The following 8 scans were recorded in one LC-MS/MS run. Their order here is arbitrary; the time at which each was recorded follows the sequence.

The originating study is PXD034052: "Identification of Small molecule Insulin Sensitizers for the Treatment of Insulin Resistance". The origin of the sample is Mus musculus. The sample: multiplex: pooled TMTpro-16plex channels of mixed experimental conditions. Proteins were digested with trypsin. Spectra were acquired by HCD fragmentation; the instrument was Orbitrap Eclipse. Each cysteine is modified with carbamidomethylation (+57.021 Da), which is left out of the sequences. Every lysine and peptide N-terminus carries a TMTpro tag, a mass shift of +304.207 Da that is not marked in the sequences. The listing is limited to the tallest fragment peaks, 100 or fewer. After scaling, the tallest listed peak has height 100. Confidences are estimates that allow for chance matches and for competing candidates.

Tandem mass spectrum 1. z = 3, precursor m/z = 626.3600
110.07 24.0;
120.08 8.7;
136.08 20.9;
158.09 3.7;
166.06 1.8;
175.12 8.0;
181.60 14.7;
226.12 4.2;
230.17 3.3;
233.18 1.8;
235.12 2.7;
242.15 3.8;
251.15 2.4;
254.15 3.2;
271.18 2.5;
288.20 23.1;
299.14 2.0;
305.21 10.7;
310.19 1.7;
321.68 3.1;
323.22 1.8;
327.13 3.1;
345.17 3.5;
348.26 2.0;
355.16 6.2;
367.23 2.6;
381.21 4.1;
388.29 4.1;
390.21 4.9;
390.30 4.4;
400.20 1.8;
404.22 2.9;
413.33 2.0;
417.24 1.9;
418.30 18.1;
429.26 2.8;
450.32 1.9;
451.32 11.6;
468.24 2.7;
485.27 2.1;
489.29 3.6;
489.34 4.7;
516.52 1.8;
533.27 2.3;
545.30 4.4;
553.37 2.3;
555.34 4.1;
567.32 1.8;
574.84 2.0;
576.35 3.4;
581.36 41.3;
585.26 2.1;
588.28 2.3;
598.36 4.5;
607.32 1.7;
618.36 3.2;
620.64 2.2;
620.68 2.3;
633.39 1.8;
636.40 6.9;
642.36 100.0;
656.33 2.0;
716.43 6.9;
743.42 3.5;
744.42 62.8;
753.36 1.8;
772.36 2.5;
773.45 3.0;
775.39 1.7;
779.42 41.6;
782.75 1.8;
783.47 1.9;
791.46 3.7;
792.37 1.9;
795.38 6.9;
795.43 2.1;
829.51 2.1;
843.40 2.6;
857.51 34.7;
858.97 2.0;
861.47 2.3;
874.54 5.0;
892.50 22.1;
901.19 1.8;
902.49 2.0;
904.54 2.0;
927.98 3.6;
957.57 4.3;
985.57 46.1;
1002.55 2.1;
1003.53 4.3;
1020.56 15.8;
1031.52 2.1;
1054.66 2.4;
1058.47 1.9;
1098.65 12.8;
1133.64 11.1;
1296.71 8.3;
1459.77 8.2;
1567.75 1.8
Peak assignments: y1+ +R = 175.12; y2+ +L = 288.20; y3+ +E = 417.24; y4+ +Q = 545.30; y5+ +P = 642.36; y5++ = 321.68; y6+ +H = 779.42; y6++ = 390.21; y7+ +I = 892.50; y8+ +Q = 1020.56; y9+ +L = 1133.64; y9++ = 567.32; y10+ +Y = 1296.71; y11+ +Y = 1459.77; b1+ +L = 418.30; b2+ +Y = 581.36; b3+ +Y = 744.42; b4+ +L = 857.51; b5+ +Q = 985.57; b6+ +I = 1098.65; b7++ +H = 618.36; b10++ +PQE = 795.43; y1-NH3+ = 158.09; y2-NH3+ = 271.18; y6-H2O++ = 381.21; y8-H2O+ = 1002.55; y8-NH3+ = 1003.53; a1+ = 390.30; a2+ = 553.37; a3+ = 716.43; a4+ = 829.51; a5+ = 957.57; parent-NH3+++ = 620.68; int PQ = 226.12; int HP = 235.12; int LQ = 242.15; int IH = 251.15; int YY-CO = 299.14; int YY = 327.13; int PQE = 355.16; int PQEL = 468.24; immonium H = 110.07; immonium Y = 136.08; cleaved tag = 305.21
Best candidate: LYYLQIHPQELR, high, 99%
Elution time: 45.2 minutes

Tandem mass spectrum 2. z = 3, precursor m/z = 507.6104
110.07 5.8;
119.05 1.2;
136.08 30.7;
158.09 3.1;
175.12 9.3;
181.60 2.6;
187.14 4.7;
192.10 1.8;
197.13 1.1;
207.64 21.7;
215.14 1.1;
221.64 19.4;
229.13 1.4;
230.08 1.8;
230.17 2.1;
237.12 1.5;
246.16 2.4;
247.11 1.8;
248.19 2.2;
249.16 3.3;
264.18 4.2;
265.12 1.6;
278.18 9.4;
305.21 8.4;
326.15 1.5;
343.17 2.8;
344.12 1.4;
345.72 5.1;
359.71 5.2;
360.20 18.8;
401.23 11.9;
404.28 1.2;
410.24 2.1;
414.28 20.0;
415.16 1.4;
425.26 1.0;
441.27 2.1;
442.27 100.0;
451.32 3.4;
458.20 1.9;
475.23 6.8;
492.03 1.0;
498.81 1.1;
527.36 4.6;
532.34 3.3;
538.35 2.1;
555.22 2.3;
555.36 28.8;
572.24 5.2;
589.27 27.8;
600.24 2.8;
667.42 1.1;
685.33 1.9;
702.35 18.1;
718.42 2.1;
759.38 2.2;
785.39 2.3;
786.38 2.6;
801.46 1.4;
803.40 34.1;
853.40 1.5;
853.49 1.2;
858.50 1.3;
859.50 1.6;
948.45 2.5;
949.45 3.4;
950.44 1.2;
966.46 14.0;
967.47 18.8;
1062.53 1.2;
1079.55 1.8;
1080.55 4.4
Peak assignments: y1+ +R = 175.12; y2+ +A = 246.16; y3+ +N = 360.20; y4+ +D = 475.23; y5+ +N = 589.27; y6+ +L = 702.35; y7+ +T = 803.40; y8+ +Y = 966.46; y9+ +L = 1079.55; b1+ +H = 442.27; b1++ = 221.64; b2+ +L = 555.36; b2++ = 278.18; b3+ +Y = 718.42; b3++ = 359.71; b4++ +T = 410.24; y1-NH3+ = 158.09; y2-NH3+ = 229.13; y3-NH3+ = 343.17; y4-NH3+ = 458.20; y5-NH3+ = 572.24; y6-NH3+ = 685.33; y7-H2O+ = 785.39; y8-H2O+ = 948.45; b4-H2O+ = 801.46; b4-H2O++ = 401.23; a1+ = 414.28; a2+ = 527.36; int TL-CO = 187.14; int TL-H2O = 197.13; int TL = 215.14; int ND = 230.08; int YT-CO = 237.12; int YT-H2O = 247.11; int YT = 265.12; int NDN = 344.12; int NDNA = 415.16; immonium H = 110.07; immonium Y = 136.08; cleaved tag = 305.21
Best candidate: HLYTLNDNAR, high, 99%
Elution time: 9.4 minutes

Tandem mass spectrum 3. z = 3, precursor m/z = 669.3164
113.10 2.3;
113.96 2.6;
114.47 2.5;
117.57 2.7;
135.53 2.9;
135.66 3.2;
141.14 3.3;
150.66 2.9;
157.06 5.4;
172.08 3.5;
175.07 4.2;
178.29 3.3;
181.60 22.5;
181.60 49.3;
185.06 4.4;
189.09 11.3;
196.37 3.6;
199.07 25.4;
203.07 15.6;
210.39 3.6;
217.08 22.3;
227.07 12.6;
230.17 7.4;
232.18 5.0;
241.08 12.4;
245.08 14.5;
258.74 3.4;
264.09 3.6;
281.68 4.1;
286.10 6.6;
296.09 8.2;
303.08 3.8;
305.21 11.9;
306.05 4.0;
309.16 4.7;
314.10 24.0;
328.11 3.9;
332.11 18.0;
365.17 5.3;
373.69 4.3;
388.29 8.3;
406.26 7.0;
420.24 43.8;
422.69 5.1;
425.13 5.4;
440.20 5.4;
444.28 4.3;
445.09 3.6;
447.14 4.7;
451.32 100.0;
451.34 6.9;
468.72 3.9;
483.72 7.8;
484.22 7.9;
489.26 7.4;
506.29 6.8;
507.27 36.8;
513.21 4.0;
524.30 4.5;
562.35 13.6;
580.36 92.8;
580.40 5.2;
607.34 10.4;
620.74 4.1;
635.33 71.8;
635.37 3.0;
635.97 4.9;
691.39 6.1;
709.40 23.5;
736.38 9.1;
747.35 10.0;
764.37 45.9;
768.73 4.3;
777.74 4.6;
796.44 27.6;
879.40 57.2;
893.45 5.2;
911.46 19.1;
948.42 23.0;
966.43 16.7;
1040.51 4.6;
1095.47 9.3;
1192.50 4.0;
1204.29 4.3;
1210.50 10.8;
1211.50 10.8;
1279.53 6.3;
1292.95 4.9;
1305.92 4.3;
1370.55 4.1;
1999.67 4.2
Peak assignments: y1+ +K = 451.32; y2+ +E = 580.36; y3+ +E = 709.40; y4+ +S = 796.44; y5+ +D = 911.46; y6+ +E = 1040.51; b1+ +N[Deamidated] = 420.24; b2+ +S = 507.27; b3+ +Q = 635.33; b4+ +E = 764.37; b5+ +D = 879.40; b6+ +S = 966.43; b7+ +E = 1095.47; b8+ +D = 1210.50; y2-H2O+ = 562.35; y2-H2O++ = 281.68; y3-H2O+ = 691.39; y5-H2O+ = 893.45; b2-H2O+ = 489.26; b4-NH3+ = 747.35; b6-H2O+ = 948.42; b8-H2O+ = 1192.50; b9-H2O+ = 1279.53; a3+ = 607.34; a4+ = 736.38; int DS-CO = 175.07; int DS-H2O = 185.06; int SE-CO = 189.09; int SE-H2O = 199.07; int DS = 203.07; int SE = 217.08; int ED-H2O = 227.07; int ED = 245.08; int EDS-H2O = 314.10; int EDS = 332.11; int DSED = 447.14; cleaved tag = 305.21; b8+ 13C = 1211.50
Best candidate: N[Deamidated]SQEDSEDSEEK, high, 99%
Elution time: 5.2 minutes

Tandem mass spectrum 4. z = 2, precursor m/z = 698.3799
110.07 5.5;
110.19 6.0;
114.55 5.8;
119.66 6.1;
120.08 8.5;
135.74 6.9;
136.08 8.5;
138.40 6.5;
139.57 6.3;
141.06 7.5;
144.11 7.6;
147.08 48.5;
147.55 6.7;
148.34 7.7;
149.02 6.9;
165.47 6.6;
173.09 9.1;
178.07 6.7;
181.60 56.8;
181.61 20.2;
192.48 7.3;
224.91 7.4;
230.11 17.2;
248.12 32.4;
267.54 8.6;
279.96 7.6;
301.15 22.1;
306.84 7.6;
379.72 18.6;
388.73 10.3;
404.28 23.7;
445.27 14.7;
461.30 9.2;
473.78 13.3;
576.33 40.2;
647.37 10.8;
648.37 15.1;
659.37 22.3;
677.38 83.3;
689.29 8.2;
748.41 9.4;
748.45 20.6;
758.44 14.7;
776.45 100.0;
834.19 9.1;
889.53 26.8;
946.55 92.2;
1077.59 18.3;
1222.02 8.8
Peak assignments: y1+ +Q = 147.08; y2+ +T = 248.12; b1+ +V = 404.28; b2+ +G = 461.30; b3+ +D = 576.33; b4+ +T = 677.38; b5+ +V = 776.45; b6+ +L = 889.53; b7+ +G = 946.55; b8+ +M = 1077.59; y2-H2O+ = 230.11; y3-H2O+ = 301.15; b4-H2O+ = 659.37; b5-H2O+ = 758.44; a5+ = 748.45; int AT = 173.09
Best candidate: VGDTVLGMATQ, high, 99%
Elution time: 40.9 minutes

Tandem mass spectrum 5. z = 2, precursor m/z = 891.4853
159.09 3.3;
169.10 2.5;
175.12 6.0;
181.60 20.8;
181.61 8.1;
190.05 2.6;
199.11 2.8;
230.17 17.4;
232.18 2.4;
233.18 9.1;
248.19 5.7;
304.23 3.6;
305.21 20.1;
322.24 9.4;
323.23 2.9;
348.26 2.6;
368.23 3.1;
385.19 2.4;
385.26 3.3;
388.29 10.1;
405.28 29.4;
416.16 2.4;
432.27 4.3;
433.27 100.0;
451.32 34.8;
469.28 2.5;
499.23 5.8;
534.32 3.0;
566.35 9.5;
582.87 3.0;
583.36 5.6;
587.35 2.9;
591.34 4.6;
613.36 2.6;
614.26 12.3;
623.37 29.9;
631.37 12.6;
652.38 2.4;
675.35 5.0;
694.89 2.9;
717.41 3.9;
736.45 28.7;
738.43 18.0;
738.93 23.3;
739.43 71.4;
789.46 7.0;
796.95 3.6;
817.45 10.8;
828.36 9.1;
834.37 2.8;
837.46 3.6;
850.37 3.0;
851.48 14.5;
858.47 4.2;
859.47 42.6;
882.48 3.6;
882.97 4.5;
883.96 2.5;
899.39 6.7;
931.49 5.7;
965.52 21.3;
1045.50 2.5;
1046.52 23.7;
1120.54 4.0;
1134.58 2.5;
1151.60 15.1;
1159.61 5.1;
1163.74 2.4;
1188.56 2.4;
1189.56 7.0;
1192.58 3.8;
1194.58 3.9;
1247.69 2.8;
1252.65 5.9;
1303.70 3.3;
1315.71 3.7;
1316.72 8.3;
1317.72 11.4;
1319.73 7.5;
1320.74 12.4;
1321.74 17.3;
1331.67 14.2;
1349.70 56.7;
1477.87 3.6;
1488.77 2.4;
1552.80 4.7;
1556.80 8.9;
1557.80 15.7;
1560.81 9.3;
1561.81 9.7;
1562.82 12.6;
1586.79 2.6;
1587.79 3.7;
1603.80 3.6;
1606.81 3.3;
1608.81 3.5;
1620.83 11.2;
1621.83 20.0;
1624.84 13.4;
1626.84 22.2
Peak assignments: y1+ +K = 451.32; y2+ +D = 566.35; y3+ +G = 623.37; y4+ +L = 736.45; y5+ +D = 851.48; y6+ +N = 965.52; y7+ +W = 1151.60; y8+ +T = 1252.65; y9+ +P = 1349.70; y9++ = 675.35; b1+ +Q = 433.27; b3+ +PT = 631.37; b4+ +W = 817.45; b5+ +N = 931.49; b6+ +D = 1046.52; b7+ +L = 1159.61; y7-NH3+ = 1134.58; b3-H2O+ = 613.36; a1+ = 405.28; a4+ = 789.46; parent-H2O++ = 882.48; parent-NH3++ = 882.97; int PT = 199.11; int PTW = 385.19; int WND = 416.16; int PTWN = 499.23; int PTWND = 614.26; immonium W = 159.09; cleaved tag = 305.21
Best candidate: QPTWNDLGDK, high, 99%
Elution time: 25.7 minutes

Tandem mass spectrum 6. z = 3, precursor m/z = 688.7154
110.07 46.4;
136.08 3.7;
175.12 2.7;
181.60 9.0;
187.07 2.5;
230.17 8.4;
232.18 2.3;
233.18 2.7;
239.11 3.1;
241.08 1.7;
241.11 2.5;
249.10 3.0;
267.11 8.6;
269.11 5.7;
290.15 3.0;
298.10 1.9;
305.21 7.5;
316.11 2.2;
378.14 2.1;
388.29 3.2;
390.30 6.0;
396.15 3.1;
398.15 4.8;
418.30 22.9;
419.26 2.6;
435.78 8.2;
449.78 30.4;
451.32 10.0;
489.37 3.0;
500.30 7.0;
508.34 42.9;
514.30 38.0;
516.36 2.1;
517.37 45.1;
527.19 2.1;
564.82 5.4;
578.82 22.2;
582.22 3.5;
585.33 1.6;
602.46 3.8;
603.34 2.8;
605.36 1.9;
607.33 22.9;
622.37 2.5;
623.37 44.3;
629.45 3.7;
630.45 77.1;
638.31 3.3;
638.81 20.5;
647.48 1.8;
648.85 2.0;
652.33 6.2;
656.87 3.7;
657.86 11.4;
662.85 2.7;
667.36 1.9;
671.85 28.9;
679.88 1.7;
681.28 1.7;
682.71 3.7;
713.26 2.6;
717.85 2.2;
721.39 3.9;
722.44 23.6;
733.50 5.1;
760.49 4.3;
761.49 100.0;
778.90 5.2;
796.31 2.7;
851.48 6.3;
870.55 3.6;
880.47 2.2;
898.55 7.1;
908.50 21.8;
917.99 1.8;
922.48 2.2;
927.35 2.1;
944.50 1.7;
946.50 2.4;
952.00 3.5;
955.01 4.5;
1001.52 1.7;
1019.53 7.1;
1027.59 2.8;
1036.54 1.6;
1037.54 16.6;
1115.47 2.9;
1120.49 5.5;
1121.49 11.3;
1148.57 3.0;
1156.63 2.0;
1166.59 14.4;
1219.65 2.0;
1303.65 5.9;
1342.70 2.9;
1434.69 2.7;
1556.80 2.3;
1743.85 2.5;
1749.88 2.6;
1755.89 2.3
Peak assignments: y1+ +K = 451.32; y2+ +G = 508.34; y3+ +D = 623.37; y4+ +V = 722.44; y5+ +E = 851.48; y6+ +G = 908.50; y7+ +E = 1037.54; y8+ +E = 1166.59; y9+ +H = 1303.65; y9++ = 652.33; y10+ +M = 1434.69; y10++ = 717.85; b1+ +L = 418.30; b2+ +V = 517.37; b3+ +I = 630.45; b4+ +M = 761.49; b5+ +H = 898.55; b5++ = 449.78; b6+ +E = 1027.59; b6++ = 514.30; b7+ +E = 1156.63; b7++ = 578.82; b8++ +G = 607.33; b9+ +E = 1342.70; b9++ = 671.85; b10++ +V = 721.39; b11+ +D = 1556.80; b11++ = 778.90; y3-H2O+ = 605.36; y7-H2O+ = 1019.53; y8-H2O+ = 1148.57; b9-H2O++ = 662.85; a1+ = 390.30; a2+ = 489.37; a3+ = 602.46; a4+ = 733.50; a5+ = 870.55; parent-H2O+++ = 682.71; int EG = 187.07; int HE-CO = 239.11; int MH-CO = 241.11; int HE-H2O = 249.10; int HE = 267.11; int MH = 269.11; int EEG-H2O = 298.10; int EEG = 316.11; int HEE-H2O = 378.14; int HEE = 396.15; int MHE = 398.15; int MHEE = 527.19; immonium H = 110.07; cleaved tag = 305.21
Best candidate: LVIMHEEGEVDGK, high, 99%
Elution time: 29.1 minutes

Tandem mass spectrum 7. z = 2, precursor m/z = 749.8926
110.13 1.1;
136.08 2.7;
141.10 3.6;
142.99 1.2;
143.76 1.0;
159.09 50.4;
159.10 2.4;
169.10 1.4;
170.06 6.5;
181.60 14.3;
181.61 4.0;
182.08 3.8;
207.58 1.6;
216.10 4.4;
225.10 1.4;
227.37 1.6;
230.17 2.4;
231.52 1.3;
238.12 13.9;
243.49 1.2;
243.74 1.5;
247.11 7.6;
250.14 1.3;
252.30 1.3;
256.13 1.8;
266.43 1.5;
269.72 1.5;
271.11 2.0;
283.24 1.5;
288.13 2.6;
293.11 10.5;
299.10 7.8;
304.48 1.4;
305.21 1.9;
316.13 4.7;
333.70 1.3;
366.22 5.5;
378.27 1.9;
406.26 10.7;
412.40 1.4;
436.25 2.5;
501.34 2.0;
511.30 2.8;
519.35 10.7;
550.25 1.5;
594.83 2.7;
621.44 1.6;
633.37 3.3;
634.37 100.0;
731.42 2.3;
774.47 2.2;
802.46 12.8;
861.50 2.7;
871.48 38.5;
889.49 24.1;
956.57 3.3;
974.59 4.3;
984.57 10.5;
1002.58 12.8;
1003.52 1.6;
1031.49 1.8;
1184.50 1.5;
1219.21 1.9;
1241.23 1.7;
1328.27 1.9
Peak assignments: y1+ +Y = 182.08; b1+ +T = 406.26; b2+ +I = 519.35; b3+ +D = 634.37; b4+ +P = 731.42; b5+ +A = 802.46; b6+ +S = 889.49; b7+ +L = 1002.58; y2-H2O+ = 293.11; b2-H2O+ = 501.34; b6-H2O+ = 871.48; b7-H2O+ = 984.57; a1+ = 378.27; a5+ = 774.47; a6+ = 861.50; a7+ = 974.59; int PA-CO = 141.10; int PA = 169.10; int PAS-H2O = 238.12; int PAS = 256.13; int WE-CO = 288.13; int WE = 316.13; immonium Y = 136.08; immonium W = 159.09; cleaved tag = 305.21
Best candidate: TIDPASLWEY, high, 99%
Elution time: 68.2 minutes

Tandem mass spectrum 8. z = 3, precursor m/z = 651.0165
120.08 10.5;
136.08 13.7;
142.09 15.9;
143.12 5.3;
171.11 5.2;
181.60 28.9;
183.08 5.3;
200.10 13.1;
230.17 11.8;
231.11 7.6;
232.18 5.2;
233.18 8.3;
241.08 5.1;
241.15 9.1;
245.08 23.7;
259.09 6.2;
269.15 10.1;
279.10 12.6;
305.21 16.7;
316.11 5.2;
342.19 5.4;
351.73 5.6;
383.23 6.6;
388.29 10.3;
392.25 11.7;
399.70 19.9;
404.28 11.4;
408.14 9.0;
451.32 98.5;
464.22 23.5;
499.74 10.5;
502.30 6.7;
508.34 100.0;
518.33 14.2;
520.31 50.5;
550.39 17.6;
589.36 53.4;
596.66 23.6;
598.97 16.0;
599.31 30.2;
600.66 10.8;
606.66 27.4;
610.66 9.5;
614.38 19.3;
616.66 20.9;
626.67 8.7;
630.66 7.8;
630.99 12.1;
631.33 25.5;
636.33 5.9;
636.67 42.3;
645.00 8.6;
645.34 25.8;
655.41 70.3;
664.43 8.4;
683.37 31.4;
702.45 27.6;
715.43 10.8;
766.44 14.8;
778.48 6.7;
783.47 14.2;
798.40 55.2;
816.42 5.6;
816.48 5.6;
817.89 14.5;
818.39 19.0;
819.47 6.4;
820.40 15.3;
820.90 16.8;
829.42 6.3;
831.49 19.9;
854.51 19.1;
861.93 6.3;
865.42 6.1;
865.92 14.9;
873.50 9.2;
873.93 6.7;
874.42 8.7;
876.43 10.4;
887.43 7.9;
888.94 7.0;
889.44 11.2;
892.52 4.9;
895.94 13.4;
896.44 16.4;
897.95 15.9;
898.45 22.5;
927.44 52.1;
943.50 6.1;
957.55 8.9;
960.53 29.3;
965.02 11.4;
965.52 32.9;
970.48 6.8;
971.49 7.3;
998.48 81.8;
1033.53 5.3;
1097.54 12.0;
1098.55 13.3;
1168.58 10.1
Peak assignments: y1+ +K = 451.32; y2+ +G = 508.34; y3+ +F = 655.41; y4+ +Q = 783.47; y5+ +A = 854.51; b1+ +S = 392.25; b2+ +Q = 520.31; b3+ +Y = 683.37; b4+ +D = 798.40; b5+ +E = 927.44; b6+ +A = 998.48; b7+ +V = 1097.54; b8+ +A = 1168.58; y4-NH3+ = 766.44; b2-H2O+ = 502.30; a6+ = 970.48; int DEA = 316.11; int YDE = 408.14; immonium F = 120.08; immonium Y = 136.08; cleaved tag = 305.21; a6+ 13C = 971.49; b7+ 13C = 1098.55
Best candidate: SQYDEAVAQFGK, high, 99%
Elution time: 27.8 minutes